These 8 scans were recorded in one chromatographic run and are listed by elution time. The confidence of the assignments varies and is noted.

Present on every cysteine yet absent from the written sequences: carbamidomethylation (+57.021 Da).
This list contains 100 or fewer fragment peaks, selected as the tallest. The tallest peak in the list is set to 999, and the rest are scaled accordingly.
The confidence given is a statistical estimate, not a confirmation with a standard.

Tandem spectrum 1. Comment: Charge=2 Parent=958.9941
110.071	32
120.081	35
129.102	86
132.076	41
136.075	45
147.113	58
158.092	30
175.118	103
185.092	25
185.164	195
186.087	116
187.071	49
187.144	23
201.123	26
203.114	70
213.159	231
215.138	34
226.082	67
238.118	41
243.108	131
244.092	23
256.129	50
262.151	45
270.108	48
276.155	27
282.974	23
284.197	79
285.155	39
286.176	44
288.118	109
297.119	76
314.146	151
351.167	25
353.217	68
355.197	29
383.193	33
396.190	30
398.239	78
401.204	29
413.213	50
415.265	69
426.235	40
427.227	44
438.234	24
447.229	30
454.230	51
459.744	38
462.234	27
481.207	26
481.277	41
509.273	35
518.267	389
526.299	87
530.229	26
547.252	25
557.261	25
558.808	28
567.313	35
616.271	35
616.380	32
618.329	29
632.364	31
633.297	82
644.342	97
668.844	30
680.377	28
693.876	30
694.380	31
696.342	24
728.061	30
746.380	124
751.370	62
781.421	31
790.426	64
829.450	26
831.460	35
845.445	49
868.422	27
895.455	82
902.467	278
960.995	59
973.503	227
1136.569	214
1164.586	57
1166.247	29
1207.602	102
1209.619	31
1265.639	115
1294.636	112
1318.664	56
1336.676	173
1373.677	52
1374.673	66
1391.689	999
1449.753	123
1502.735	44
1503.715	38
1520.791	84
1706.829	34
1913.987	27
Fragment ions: 136.075 -> imm Y, 158.092 -> y1-NH3, 175.118 -> y1, 185.092 -> int. PS, 185.164 -> a2, 186.087 -> int. AN, 187.071 -> int. DA, 213.159 -> b2, 238.118 -> int. PSA-H2O, 243.108 -> int. NQ, 256.129 -> int. PSA, 262.151 -> y2, 284.197 -> b3, 285.155 -> int. VAN, 314.146 -> int. ANQ, 398.239 -> b4, 413.213 -> int. VANQ, 447.229 -> y4, 509.273 -> b5-NH3, 518.267 -> y5, 526.299 -> b5, 547.252 -> int. PSAYAG, 616.271 -> y6-NH3, 633.297 -> y6, 696.342 -> y14(2+), 746.380 -> y7, 751.370 -> y15-H2O(2+), 781.421 -> b8, 845.445 -> y8, 902.467 -> y9, 973.503 -> y10, 1136.569 -> y11, 1207.602 -> y12, 1294.636 -> y13, 1373.677 -> y14-H2O, 1374.673 -> y14-NH3, 1391.689 -> y14
Peptide matches:
1) IVANQPSAYAGVLDANASR - near certain, 99%
Molecular formula: C82H133N25O28
Precursor mass error: -0.8 ppm

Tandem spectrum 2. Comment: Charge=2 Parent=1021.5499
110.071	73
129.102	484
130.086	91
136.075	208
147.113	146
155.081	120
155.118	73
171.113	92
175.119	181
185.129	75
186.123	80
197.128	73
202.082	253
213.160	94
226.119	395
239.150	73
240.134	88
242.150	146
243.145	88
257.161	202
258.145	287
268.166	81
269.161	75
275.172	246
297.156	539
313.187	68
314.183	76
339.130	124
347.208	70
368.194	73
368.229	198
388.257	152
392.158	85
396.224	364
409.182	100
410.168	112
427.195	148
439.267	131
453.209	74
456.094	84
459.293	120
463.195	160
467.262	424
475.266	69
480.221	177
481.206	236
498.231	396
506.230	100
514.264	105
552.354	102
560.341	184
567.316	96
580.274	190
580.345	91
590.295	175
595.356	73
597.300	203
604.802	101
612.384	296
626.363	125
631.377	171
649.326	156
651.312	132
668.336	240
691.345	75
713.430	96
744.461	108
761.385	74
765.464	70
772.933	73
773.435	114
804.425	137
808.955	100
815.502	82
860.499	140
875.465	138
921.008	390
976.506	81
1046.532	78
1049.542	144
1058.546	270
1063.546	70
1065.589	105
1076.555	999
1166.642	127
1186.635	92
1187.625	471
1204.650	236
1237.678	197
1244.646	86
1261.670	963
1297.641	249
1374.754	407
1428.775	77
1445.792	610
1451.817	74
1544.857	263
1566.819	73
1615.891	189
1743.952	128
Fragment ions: 129.102 -> y1-H2O, 130.086 -> y1-NH3, 136.075 -> imm Y, 147.113 -> y1, 257.161 -> y2-H2O, 258.145 -> y2-NH3, 275.172 -> y2, 313.187 -> int. AIQ, 347.208 -> b3, 388.257 -> y3, 459.293 -> y4, 475.266 -> b5, 560.341 -> y5, 590.295 -> b6, 604.802 -> b12-H2O(2+), 631.377 -> y6, 649.326 -> b13(2+), 691.345 -> b7, 744.461 -> y7, 804.425 -> b8, 815.502 -> y8, 875.465 -> b9, 976.506 -> b10, 1063.546 -> b11, 1065.589 -> y10, 1166.642 -> y11, 1237.678 -> y12, 1297.641 -> b13, 1451.817 -> y14
Peptide matches:
1) KFAGADTLATSYALATAIQK with an M+1 precursor - near certain, 99%
Molecular formula: C92H149N23O29

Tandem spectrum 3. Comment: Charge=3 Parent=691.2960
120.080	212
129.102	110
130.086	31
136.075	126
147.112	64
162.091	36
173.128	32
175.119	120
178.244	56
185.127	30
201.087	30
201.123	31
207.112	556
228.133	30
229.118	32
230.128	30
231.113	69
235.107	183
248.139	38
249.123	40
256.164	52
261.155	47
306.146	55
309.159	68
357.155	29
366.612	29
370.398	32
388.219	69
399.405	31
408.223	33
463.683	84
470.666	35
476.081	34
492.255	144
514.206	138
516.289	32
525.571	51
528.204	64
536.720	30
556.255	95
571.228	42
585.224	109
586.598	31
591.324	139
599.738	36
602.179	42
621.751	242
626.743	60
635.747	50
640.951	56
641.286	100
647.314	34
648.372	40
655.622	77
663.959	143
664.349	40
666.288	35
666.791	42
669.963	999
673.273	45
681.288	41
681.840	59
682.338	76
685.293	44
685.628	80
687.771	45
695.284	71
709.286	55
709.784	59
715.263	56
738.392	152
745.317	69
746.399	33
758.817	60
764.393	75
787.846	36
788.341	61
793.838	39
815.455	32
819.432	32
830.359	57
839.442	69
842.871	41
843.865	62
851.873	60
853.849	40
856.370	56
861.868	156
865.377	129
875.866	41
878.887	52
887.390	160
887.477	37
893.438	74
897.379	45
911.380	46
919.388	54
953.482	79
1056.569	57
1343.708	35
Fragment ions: 120.080 -> imm F, 175.119 -> y1, 207.112 -> a2, 235.107 -> b2, 306.146 -> b3, 492.255 -> y4-CH4SO, 556.255 -> y4, 591.324 -> y5-CH4SO, 602.179 -> b5, 669.963 -> precursor-CH4SO(3+), 685.293 -> precursor-H2O(3+), 685.628 -> precursor-NH3(3+), 715.263 -> b6, 738.392 -> y6-CH4SO, 839.442 -> y7-CH4SO, 887.390 -> y15-CH4SO(2+), 919.388 -> y15(2+), 953.482 -> y8-CH4SO
Peptide matches:
1) SFAEELPNENTFVSFM[Oxidation]R plus a calcium ion in place of two protons (+37.947 Da), site not determined - toss-up, 40%
2) other - toss-up, 60%

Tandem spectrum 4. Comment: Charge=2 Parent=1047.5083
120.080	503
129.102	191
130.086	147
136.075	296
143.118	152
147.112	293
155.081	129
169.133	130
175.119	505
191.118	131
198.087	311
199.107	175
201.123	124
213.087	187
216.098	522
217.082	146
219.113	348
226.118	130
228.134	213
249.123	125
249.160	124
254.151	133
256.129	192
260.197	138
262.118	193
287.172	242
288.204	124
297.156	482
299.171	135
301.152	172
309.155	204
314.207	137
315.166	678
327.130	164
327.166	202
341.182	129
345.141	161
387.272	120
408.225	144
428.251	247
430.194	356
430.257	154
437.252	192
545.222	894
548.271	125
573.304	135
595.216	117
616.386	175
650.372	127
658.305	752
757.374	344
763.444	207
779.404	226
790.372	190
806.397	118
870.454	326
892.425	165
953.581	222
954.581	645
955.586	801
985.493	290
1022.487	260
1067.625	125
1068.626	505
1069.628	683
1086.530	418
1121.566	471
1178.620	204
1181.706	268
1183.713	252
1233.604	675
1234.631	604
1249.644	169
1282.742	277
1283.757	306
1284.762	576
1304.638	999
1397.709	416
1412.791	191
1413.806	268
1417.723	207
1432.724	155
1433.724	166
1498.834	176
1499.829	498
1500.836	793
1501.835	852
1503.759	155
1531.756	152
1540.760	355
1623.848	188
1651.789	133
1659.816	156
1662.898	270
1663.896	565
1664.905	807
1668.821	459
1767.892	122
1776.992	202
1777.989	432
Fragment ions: 120.080 -> imm F, 129.102 -> y1-H2O, 130.086 -> y1-NH3, 147.112 -> y1, 191.118 -> a2, 219.113 -> b2, 299.171 -> int. ANI, 301.152 -> y3, 345.141 -> int. ASEG, 430.194 -> y4, 545.222 -> y5, 658.305 -> y6, 757.374 -> y7, 790.372 -> b8, 870.454 -> y8, 985.493 -> y9, 1086.530 -> y10, 1233.604 -> y11, 1304.638 -> y12, 1417.723 -> y13, 1531.756 -> y14, 1659.816 -> y16
Peptide matches:
1) FASEGANIAFTDLVIDEN[Ammonia-loss]GK - likely, 75%
2) other - long shot, 25%

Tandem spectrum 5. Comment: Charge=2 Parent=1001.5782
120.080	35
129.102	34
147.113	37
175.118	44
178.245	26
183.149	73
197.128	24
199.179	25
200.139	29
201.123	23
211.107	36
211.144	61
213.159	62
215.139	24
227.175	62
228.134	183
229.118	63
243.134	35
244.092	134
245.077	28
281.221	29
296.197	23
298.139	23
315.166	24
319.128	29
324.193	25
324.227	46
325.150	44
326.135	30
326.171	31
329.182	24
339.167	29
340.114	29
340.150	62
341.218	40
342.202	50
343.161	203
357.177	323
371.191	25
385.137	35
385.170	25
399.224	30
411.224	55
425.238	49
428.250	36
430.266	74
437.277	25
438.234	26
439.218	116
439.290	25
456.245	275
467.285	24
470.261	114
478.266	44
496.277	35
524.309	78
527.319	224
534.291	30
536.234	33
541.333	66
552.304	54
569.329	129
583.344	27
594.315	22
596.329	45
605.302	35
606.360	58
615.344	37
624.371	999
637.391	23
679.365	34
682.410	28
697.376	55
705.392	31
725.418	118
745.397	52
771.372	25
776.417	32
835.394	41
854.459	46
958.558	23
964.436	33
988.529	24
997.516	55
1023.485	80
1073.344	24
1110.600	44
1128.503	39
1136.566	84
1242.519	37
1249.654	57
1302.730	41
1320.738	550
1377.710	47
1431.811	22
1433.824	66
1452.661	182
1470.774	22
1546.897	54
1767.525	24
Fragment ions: 129.102 -> y1-H2O, 147.113 -> y1, 183.149 -> int. LP-CO, 199.179 -> int. LL-CO, 200.139 -> a2, 201.123 -> int. EV-CO, 211.107 -> b2-NH3, 211.144 -> int. LP, 213.159 -> int. VL, 227.175 -> int. LL, 228.134 -> b2, 229.118 -> int. EV, 244.092 -> int. NE, 324.193 -> int. EVL-H2O, 324.227 -> int. LLP, 325.150 -> int. NEV-H2O, 329.182 -> a3, 339.167 -> b3-H2O, 340.150 -> b3-NH3, 342.202 -> int. EVL, 343.161 -> int. NEV, 357.177 -> b3, 428.250 -> a4, 430.266 -> y4, 438.234 -> b4-H2O, 439.218 -> b4-NH3, 456.245 -> b4, 467.285 -> int. PIIE[Methyl], 478.266 -> int. PPPSV, 527.319 -> y5, 541.333 -> a5, 552.304 -> b5-NH3, 569.329 -> b5, 596.329 -> int. PIIE[Methyl]E, 606.360 -> y6-H2O, 624.371 -> y6, 682.410 -> b6, 697.376 -> int. PIIE[Methyl]ET, 725.418 -> y7, 854.459 -> y8, 997.516 -> y9, 1110.600 -> y10, 1302.730 -> y12-H2O, 1320.738 -> y12, 1433.824 -> y13, 1546.897 -> y14
Peptide matches:
1) LNEVLLPIIE[Methyl]ETPPPSVK - very likely, 90%
Molecular formula: C93H156N20O28
Precursor mass error: +1.0 ppm

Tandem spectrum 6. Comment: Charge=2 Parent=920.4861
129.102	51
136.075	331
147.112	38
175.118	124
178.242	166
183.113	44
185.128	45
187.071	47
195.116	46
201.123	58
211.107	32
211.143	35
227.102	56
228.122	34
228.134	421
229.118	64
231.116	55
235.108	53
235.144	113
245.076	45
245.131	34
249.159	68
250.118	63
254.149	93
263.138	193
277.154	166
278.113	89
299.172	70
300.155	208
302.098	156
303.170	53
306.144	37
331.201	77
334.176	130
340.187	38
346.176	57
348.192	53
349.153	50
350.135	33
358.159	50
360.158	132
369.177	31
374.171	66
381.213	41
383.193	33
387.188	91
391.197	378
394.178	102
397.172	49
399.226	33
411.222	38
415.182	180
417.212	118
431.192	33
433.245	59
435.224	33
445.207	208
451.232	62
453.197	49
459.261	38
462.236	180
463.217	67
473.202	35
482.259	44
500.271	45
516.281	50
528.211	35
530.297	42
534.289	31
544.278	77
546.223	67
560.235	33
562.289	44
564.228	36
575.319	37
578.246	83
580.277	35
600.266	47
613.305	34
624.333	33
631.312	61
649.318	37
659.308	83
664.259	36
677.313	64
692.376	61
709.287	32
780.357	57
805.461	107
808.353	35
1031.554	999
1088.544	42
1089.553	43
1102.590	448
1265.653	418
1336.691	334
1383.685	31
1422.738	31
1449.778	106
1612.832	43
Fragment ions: 136.075 -> imm Y, 175.118 -> y1, 185.128 -> int. LA, 211.107 -> b2-NH3, 227.102 -> int. PE, 228.134 -> b2, 235.108 -> int. AY, 249.159 -> int. YL-CO, 250.118 -> int. NY-CO, 277.154 -> int. YL, 278.113 -> int. NY, 306.144 -> int. AYA, 340.187 -> int. PEI, 348.192 -> int. YLA, 374.171 -> b3-NH3, 391.197 -> b3, 411.222 -> int. APEI, 451.232 -> y3, 462.236 -> int. NYLA, 482.259 -> int. PEIAA, 516.281 -> y9(2+), 575.319 -> b5, 692.376 -> y6, 805.461 -> y7, 1031.554 -> y9, 1102.590 -> y10, 1265.653 -> y11, 1336.691 -> y12, 1449.778 -> y13, 1612.832 -> y14
Peptide matches:
1) INYLAYAPEIAAVM[Dioxidation]LR - very likely, 85%
2) other - long shot, 15%
Molecular formula: C84H134N20O24S
Precursor mass error: -1.3 ppm

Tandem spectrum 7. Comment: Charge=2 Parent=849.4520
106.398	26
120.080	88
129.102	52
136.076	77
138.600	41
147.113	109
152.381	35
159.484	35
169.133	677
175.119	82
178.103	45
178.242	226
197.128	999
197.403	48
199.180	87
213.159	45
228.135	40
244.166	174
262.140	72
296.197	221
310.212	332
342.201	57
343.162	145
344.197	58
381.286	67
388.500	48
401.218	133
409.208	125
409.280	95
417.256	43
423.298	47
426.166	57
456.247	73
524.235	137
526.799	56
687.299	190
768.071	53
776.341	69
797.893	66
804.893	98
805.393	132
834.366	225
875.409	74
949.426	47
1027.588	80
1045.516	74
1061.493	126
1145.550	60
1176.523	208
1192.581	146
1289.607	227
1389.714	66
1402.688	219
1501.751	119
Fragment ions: 120.080 -> imm F, 129.102 -> y1-H2O, 136.076 -> imm Y, 147.113 -> y1, 169.133 -> a2, 197.128 -> b2, 213.159 -> int. VL, 228.135 -> int. NI, 262.140 -> y2, 296.197 -> b3, 310.212 -> int. PVL, 342.201 -> int. LID, 343.162 -> int. IDN, 381.286 -> a4, 409.208 -> y3, 409.280 -> b4, 423.298 -> int. PVLI, 426.166 -> int. FYD, 456.247 -> int. LIDN, 524.235 -> y4, 687.299 -> y5, 834.366 -> y6, 1061.493 -> y8, 1176.523 -> y9, 1289.607 -> y10, 1402.688 -> y11, 1501.751 -> y12
Peptide matches:
1) VPVLIDNIFYDFDK - very likely, 90%
Molecular formula: C82H120N16O23
Precursor mass error: +10.7 ppm

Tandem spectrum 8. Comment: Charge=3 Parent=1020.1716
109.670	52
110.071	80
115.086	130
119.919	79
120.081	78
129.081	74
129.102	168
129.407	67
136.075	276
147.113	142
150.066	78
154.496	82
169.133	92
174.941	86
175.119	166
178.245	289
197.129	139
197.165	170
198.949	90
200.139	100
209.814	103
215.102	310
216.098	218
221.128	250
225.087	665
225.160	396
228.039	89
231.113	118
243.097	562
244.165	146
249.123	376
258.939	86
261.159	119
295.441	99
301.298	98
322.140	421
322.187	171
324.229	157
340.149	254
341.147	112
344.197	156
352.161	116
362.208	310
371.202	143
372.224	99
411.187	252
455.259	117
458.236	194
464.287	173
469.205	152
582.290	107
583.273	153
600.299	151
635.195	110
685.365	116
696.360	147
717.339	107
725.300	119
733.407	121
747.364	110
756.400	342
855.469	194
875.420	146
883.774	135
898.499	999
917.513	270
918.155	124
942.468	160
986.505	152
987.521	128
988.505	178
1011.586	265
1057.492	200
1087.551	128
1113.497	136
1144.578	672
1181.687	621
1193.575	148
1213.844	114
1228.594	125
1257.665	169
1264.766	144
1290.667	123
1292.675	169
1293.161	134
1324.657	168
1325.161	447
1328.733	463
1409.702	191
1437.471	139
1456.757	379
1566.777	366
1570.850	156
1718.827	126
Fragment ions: 110.071 -> imm H, 129.102 -> y1-H2O, 136.075 -> imm Y, 147.113 -> y1, 215.102 -> a2, 216.098 -> int. GGT, 225.087 -> b2-H2O, 243.097 -> b2, 322.140 -> b3-H2O, 340.149 -> b3, 371.202 -> y3, 411.187 -> b4, 458.236 -> y4, 685.365 -> y6, 756.400 -> y7, 855.469 -> y8, 875.420 -> b10-H2O, 986.505 -> y9, 1087.551 -> y10, 1144.578 -> y11, 1257.665 -> y12, 1324.657 -> y28(2+), 1325.161 -> y28(2+) iso1, 1456.757 -> y15
Peptide matches:
1) [Delta:H(2)C(2)]-ESPAPGGGTISAYM[Oxidation]GALGAALGTMVANLSSHK - long shot, 35%
2) [Delta:H(2)C(2)]-ESPAP[Oxidation]GGGTISAYMGALGAALGTMVANLSSHK - long shot, 5%
3) other - toss-up, 60%

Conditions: Sample origin: Prevotella intermedia ATCC 25611 = DSM 20706. Conditions of this sample: strain: ATCC 25611; medium: brain-heart infusion and tryptic soy broth with hemin, vitamin K and cysteine; time: 24 h growth. Enzymatic digestion was performed using trypsin. The instrument in this experiment was Orbitrap Fusion Lumos.